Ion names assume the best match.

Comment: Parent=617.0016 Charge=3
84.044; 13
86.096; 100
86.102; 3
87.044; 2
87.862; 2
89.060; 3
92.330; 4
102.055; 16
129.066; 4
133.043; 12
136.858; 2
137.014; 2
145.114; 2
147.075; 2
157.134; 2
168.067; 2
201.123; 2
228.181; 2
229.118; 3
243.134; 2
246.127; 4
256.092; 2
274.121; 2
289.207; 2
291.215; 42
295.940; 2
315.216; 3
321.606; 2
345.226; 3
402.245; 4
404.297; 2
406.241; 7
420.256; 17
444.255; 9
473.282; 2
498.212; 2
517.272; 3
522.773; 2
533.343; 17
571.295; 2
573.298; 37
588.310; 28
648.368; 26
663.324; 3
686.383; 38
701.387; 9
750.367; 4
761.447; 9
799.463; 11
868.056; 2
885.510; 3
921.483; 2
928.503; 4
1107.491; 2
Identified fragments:
y1 291.215
y2 420.256
y3 533.343
y4 648.368
y5 761.447
y6 921.483
b2 315.216
b3 444.255
b4 573.298
b5 686.383
b6 799.463
b7 928.503
y2-H2O 402.245
VE-CO internal 201.123
VE internal 229.118
EL internal 243.134
C(cam)L-CO internal 246.127
C(cam)L internal 274.121
Imm-E-H2O 84.044
Imm-L/I 86.096
Imm-E 102.055
Imm-C(cam) 133.043
Peptide: (itraq4)-AVEELLEC(cam)LDLEK(itraq4)
Probability: 0.99
Modifications: an iTRAQ 4-plex tag on the N-terminus, carbamidomethylation on C8 and an iTRAQ 4-plex tag on K13 | Precursor mass error: +1.9 ppm | Bonds covered: 11 of 12 | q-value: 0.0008 | Order not fixed by the main ion series: A1-V2

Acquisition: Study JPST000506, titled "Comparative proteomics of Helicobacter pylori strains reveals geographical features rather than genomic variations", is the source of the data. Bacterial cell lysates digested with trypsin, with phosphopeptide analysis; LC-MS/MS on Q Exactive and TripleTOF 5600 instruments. The sample: organism: Helicobacter pylori. Proteolysis: trypsin.